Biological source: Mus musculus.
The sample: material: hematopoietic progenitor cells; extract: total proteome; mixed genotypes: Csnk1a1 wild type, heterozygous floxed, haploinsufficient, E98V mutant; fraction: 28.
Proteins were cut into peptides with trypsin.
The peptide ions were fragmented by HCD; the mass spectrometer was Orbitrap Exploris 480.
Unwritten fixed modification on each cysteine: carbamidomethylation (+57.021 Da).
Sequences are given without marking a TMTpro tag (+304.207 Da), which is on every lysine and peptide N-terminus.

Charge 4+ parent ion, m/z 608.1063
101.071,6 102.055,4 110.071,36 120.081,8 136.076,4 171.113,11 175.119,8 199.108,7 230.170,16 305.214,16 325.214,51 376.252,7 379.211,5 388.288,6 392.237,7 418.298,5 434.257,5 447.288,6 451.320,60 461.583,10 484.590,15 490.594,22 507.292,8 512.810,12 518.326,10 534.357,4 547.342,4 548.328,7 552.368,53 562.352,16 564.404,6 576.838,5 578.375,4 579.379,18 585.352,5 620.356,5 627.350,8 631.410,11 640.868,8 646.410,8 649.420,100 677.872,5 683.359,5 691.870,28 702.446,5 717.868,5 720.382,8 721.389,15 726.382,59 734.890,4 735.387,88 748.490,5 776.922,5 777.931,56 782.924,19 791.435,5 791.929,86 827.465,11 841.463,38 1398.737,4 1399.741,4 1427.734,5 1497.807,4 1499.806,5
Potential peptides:
#1 AAALAHREEESLVVPTK 0.99
Precursor error: +1.1 ppm | Explained intensity: 70% | Backbone bonds with an ion: 13 of 16 | Observed mass: 2428.396 Da
Peak assignments:
101.071,6 [?] 102.055,4 [E immonium] 110.071,36 [H immonium] 120.081,8 [?] 136.076,4 [?] 171.113,11 [internal-PT-CO] 175.119,8 [?] 199.108,7 [internal-PT] 230.170,16 [?] 305.214,16 [cleaved tag] 325.214,51 [y3++] 376.252,7 [b1+] 379.211,5 [?] 388.288,6 [?] 392.237,7 [?] 418.298,5 [?] 434.257,5 [?] 447.288,6 [b2+] 451.320,60 [y1+] 461.583,10 [b10+++] 484.590,15 [?] 490.594,22 [b11+++] 507.292,8 [?] 512.810,12 [?] 518.326,10 [b3+] 534.357,4 [y2-H2O+] 547.342,4 [?] 548.328,7 [?] 552.368,53 [y2+] 562.352,16 [?] 564.404,6 [?] 576.838,5 [?] 578.375,4 [?] 579.379,18 [?] 585.352,5 [?] 620.356,5 [?] 627.350,8 [b9++] 631.410,11 [b4+] 640.868,8 [?] 646.410,8 [?] 649.420,100 [y3+] 677.872,5 [?] 683.359,5 [b10-NH3++] 691.870,28 [b10++] 702.446,5 [b5+] 717.868,5 [?] 720.382,8 [?] 721.389,15 [?] 726.382,59 [b11-H2O++] 734.890,4 [?] 735.387,88 [b11++] 748.490,5 [y4+] 776.922,5 [?] 777.931,56 [?] 782.924,19 [b12-H2O++] 791.435,5 [?] 791.929,86 [b12++] 827.465,11 [?] 841.463,38 [b13++] 1398.737,4 [?] 1399.741,4 [?] 1427.734,5 [?] 1497.807,4 [?] 1499.806,5 [?]